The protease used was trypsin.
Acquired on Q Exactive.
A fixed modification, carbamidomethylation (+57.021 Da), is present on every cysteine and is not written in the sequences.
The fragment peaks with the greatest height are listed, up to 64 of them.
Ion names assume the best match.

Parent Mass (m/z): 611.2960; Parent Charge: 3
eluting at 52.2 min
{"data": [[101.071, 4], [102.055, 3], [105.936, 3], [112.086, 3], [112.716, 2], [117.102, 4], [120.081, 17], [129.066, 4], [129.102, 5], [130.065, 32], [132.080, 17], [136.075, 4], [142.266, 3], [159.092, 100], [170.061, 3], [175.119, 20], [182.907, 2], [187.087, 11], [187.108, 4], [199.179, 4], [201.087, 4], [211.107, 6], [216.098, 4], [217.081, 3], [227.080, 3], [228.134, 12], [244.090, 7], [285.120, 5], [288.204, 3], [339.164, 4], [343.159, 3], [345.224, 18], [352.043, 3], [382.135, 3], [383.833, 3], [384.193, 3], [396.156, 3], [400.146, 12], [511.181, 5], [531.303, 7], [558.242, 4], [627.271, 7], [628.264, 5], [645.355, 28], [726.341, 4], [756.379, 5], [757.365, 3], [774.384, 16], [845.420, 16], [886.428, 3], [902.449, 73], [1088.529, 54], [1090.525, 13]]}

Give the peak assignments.
y1 +R	175.119
y2 +L	288.204
y3 +G	345.224
y4 +W	531.303
y5 +N	645.355
y6 +E	774.384
y7 +A	845.420
y8 +G	902.449
y9 +W	1088.529
b2 +VQ	228.134
b3 +D	343.159
b5 +TN	558.242
y6-H2O	756.379
y6-NH3	757.365
b2-NH3	211.107
b6-H2O	627.271
b6-NH3	628.264
b7-H2O	726.341
int(GA)	129.066
int(SV)	187.108
int(AE)	201.087
int(TN)	216.098
int(DT)	217.081
Imm-Q	101.071
Imm-E	102.055
Imm-R-NH3	112.086
Imm-W	159.092

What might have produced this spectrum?
VQDTNSVWGAENWGLR
Probability correct: 0.99
Other possibilities: nothing close

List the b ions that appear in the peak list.
b2, b3 and b5.

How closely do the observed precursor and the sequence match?
+0.7 ppm, based on a calculated m/z of 611.2956.